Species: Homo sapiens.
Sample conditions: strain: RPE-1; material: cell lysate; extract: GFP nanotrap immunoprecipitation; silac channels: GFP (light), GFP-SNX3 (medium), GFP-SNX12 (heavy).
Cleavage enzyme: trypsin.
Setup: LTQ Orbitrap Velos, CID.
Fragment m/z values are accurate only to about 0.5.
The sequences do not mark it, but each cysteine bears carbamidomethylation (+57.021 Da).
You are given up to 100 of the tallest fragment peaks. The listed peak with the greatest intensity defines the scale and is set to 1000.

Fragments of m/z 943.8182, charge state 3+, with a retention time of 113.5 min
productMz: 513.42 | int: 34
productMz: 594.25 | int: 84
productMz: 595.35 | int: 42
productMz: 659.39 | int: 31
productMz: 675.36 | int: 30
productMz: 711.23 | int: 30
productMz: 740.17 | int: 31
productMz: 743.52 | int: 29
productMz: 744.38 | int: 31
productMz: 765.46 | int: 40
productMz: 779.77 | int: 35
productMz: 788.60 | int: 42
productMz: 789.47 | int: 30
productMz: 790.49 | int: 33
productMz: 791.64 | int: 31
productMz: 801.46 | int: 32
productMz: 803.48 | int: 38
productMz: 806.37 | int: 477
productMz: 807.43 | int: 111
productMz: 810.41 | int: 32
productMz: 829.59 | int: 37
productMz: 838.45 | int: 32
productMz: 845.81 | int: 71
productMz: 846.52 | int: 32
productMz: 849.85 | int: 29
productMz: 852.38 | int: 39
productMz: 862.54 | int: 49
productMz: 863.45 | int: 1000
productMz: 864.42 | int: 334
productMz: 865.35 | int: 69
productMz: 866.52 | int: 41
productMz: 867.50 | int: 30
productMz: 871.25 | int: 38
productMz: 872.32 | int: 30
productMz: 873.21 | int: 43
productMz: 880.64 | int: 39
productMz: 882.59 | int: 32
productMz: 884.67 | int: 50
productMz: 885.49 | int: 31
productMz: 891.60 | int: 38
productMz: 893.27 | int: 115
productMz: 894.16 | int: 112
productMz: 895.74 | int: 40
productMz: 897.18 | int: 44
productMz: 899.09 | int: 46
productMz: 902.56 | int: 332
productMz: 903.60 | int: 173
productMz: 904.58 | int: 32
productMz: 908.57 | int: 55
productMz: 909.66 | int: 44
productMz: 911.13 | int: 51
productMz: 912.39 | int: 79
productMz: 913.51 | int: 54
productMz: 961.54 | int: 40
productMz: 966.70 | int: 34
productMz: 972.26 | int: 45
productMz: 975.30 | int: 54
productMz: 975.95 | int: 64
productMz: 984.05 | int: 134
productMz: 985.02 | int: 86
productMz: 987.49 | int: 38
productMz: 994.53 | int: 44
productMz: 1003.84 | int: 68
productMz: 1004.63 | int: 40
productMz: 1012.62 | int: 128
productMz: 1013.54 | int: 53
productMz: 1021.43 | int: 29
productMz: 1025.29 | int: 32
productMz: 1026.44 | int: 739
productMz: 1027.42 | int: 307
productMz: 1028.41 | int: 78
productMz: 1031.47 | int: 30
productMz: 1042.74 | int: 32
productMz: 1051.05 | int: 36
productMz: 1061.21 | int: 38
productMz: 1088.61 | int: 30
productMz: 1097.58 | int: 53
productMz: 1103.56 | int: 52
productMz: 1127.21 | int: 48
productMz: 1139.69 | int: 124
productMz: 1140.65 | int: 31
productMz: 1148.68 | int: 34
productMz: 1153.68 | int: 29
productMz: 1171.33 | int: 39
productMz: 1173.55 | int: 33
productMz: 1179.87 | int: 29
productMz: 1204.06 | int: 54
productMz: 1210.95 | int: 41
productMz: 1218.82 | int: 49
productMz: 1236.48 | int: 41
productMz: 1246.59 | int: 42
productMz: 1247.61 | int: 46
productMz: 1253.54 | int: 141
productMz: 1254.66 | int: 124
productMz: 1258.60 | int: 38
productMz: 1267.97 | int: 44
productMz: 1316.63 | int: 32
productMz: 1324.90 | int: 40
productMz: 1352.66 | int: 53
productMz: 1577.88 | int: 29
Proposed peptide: EK[Label:2H(4)]ITAQSIEELCAVNLYGPDAQVDR[Label:13C(6)] - confident
Modified residues: a SILAC label on K2 and a heavy SILAC label on R25; Formula: C114[13C]6H191[2H]4N33O43S; Theoretical neutral mass: 2828.4260 Da; Precursor error: +2.4 ppm; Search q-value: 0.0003; Source protein: DNA-dependent protein kinase catalytic subunit (PRKDC, P78527); Protein positions: 1421-1445; Organism: Homo sapiens; Order taken from the database: E1-Q6, S7-L11, C12-A13, P19-D20, A21-R25
Annotation:
m/z 863.45: y(8)
m/z 1026.44: y(9)
m/z 806.37: y(7)
m/z 864.42: y(8) isotope
m/z 902.56: b(16)++
m/z 1027.42: y(9) isotope
m/z 1253.54: y(11)
m/z 984.05: b(17)++
m/z 1012.62: b(18)++
m/z 1254.66: y(11) isotope
m/z 1139.69: y(10)
m/z 807.43: y(7) isotope
m/z 594.25: y(5)
m/z 1352.66: y(12)
m/z 595.35: y(5) isotope
m/z 1246.59: b(11)
m/z 987.49: b(9)-NH3
m/z 744.38: b(7)-H2O
m/z 1140.65: y(10) isotope
m/z 675.36: b(6)